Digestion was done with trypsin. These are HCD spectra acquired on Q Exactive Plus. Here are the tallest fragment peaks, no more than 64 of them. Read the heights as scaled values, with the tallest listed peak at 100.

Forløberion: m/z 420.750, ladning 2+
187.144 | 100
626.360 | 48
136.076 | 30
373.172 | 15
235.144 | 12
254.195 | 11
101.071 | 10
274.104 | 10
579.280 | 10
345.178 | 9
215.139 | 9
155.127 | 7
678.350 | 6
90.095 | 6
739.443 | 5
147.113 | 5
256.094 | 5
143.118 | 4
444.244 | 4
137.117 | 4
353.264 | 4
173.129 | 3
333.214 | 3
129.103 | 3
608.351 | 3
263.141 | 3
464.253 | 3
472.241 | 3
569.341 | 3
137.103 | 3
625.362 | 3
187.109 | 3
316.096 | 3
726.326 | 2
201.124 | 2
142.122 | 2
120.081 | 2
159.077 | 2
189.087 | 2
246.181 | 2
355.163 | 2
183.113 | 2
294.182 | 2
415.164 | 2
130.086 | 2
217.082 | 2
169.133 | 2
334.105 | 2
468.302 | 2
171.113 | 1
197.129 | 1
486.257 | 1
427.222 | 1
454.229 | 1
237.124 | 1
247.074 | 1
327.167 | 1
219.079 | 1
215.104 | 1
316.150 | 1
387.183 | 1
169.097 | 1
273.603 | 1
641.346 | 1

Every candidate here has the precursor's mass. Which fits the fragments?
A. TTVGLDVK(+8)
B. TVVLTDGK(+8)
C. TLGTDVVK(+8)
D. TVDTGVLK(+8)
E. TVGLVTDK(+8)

C, namely TLGTDVVK(+8).

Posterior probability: 99%
Peak annotations:
187.144: a2
626.360: y6
373.172: internal GTDV
254.195: y2
274.104: internal GTD
215.139: b2
155.127: y1
739.443: y7
256.094: internal GTD-H2O
143.118: internal LG-CO
137.117: y1-H2O
353.264: y3
608.351: y6-H2O
569.341: y5
187.109: internal DV-CO
159.077: internal GT
189.087: internal TD-CO
217.082: internal TD
171.113: internal LG
197.129: b2-H2O
215.104: internal DV
316.150: internal TDV